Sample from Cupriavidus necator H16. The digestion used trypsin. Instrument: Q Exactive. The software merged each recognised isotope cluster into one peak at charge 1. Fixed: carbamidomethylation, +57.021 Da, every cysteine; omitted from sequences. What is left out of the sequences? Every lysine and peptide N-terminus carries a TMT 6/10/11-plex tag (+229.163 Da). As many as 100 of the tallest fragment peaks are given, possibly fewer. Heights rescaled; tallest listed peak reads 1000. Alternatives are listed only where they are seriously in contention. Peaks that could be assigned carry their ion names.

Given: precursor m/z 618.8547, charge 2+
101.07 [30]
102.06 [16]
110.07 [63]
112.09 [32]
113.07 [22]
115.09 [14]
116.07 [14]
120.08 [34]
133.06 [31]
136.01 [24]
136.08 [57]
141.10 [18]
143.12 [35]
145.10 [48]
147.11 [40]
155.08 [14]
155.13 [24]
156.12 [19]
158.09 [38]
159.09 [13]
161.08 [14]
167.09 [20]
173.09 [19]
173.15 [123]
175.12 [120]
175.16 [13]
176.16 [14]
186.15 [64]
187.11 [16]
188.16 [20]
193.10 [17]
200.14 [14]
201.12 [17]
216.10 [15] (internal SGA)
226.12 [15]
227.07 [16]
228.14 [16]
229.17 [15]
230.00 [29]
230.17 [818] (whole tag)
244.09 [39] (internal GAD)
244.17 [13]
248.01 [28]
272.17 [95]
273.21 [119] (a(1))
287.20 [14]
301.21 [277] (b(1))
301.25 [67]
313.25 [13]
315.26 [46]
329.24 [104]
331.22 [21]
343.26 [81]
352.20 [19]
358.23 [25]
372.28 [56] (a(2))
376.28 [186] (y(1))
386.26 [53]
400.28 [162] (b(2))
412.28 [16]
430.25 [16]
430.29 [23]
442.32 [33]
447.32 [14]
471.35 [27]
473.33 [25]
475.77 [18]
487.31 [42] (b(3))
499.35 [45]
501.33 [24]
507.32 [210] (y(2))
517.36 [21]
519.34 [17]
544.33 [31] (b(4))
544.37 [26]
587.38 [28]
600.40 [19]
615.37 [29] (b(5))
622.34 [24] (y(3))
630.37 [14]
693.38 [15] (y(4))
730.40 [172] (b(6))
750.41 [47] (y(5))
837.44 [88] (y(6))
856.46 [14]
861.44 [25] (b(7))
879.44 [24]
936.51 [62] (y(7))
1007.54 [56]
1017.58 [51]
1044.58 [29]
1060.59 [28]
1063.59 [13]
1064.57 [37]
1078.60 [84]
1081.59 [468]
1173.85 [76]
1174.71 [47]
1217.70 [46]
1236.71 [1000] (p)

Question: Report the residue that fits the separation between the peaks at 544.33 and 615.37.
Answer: A residue mass of 71.04, that of alanine (A), matches the observed gap of 71.04.

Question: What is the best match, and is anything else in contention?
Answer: AVSGADMK - 99%

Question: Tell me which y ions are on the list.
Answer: y1, y2, y3, y4, y5, y6 and y7.